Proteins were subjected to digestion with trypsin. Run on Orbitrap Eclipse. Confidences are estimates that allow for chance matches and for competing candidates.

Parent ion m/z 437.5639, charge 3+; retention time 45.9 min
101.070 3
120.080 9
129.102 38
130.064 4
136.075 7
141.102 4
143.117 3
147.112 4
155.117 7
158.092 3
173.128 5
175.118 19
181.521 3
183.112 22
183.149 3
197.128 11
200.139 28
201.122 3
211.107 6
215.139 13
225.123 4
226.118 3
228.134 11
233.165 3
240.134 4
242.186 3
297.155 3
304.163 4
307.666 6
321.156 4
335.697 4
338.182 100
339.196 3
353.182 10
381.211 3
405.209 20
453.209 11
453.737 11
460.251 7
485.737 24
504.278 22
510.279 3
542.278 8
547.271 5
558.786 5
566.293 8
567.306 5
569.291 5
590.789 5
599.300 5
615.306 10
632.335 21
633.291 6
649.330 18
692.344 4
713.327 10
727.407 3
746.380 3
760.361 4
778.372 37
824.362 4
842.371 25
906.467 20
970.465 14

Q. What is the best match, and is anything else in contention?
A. LNIKEM(+15.99)LDYR - confident

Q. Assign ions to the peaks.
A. {"immonium Y": 136.08, "y1-NH3": 158.09, "y1": 175.12, "a2": 200.14, "b2-NH3": 211.11, "b2": 228.13, "IK internal": 242.19, "y2-NH3": 321.16, "y2": 338.18, "y3": 453.21, "y7-CH4SO^2": 453.74, "y7^2": 485.74, "y8-CH4SO^2": 510.28, "y8^2": 542.28, "y4": 566.29, "y9-NH3^2": 590.79, "y9^2": 599.30, "y5-CH4SO": 649.33, "y5": 713.33, "y6-CH4SO": 778.37, "y6-H2O": 824.36, "y6": 842.37, "y7-CH4SO": 906.47, "y7": 970.47}

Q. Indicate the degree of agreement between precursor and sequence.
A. Error in ppm: -0.1 (calculated m/z 437.5640).

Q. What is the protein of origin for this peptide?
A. Ribosomal protein (KIW84_074861, A0A9D4VTE2, Pisum sativum), residues 357 to 366.

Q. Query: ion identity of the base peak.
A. You are looking at y2 at m/z 338.182, which corresponds to the last 2 residues (YR), charge 1+.